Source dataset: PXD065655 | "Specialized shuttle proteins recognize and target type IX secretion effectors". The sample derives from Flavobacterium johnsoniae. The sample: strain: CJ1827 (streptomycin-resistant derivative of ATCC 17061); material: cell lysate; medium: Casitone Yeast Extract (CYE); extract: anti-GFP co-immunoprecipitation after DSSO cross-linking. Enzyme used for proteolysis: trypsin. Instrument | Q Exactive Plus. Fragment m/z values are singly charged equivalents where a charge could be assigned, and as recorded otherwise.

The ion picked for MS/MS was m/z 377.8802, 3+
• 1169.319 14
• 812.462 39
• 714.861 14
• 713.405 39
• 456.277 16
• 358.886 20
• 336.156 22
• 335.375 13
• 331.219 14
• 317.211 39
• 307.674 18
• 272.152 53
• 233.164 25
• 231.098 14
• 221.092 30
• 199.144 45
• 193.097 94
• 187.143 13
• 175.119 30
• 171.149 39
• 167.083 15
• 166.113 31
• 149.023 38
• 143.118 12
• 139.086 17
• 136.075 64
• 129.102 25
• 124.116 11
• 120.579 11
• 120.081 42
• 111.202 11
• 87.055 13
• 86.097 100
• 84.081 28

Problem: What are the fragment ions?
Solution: 193.097 [a2], 136.075 [imm(Y)], 272.152 [y4²⁺], 199.144 [int(VV)], 713.405 [y6], 171.149 [int(VV-CO)], 812.462 [y7], 166.113 [y2²⁺], 221.092 [b2], 175.119 [y1], 307.674 [y5²⁺], 456.277 [y8²⁺], 331.219 [y2]

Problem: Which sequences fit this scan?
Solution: GYVVVAPN[Deamidated]RR
P(correct): 0.99
Not ruled out: none

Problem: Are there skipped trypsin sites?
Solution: Cleavage was missed after R9, for a total of 1.